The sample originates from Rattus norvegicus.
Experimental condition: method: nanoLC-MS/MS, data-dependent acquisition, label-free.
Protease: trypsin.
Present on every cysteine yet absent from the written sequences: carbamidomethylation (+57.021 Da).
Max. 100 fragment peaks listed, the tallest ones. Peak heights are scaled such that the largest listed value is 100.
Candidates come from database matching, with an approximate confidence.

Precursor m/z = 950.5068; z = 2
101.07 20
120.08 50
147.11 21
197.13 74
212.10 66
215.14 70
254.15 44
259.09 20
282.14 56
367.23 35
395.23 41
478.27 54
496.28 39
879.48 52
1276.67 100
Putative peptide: Q(-nh3)AVLTQPNSVSTSLGSTVK
Confidence in the match: 0.35
What each peak is: 101.07 imm Q, 147.11 y1, 197.13 internal LT-H2O, 212.10 internal PN, 215.14 internal LT, 254.15 a3, 282.14 b3, 367.23 a4, 395.23 b4, 478.27 b5-H2O, 496.28 b5, 879.48 y9, 1276.67 y13